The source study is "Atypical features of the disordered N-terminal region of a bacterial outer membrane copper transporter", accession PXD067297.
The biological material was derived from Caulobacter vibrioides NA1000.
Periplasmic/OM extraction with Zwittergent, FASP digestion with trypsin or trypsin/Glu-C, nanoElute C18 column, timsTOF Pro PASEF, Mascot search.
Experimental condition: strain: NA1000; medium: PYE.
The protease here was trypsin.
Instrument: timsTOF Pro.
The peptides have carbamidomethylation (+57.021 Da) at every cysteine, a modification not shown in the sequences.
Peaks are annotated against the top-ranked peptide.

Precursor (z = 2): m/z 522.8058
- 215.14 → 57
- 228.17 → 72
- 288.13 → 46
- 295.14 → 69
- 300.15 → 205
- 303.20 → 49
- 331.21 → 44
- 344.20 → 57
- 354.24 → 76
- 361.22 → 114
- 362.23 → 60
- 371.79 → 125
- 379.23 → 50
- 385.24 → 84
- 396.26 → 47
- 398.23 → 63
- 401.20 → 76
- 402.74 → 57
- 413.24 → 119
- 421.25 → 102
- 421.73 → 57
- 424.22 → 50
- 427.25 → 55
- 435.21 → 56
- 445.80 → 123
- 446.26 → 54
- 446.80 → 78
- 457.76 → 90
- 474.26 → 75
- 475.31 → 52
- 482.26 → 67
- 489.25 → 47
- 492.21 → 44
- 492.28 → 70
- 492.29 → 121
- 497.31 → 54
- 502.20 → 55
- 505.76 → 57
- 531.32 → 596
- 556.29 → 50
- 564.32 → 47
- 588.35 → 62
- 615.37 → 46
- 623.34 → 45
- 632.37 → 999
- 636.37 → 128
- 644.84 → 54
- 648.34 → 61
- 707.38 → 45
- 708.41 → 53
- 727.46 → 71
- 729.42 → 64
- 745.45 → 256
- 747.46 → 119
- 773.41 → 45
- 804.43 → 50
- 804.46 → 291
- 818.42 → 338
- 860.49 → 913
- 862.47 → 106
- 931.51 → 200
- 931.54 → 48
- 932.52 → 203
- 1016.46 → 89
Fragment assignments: [(361.22, "y(3)+"), (531.32, "y(5)+"), (632.37, "y(6)+"), (745.45, "y(7)+"), (860.49, "y(8)+"), (931.51, "y(9)+"), (300.15, "b(3)+"), (413.24, "b(4)+"), (344.20, "y(3)-NH3+"), (727.46, "y(7)-H2O+"), (385.24, "a(4)+"), (215.14, "int(LT)"), (932.52, "y(9)+ 13C")]
Peptide: LADLTGLSVR (0.99)
Mods: none
Monoisotopic mass: 1043.5975 Da
Share of listed intensity explained: 50%
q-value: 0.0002
Organism: Caulobacter vibrioides
Measured neutral mass: 1043.597 Da
Order not shown by the fragments: G6-L7, S8-R10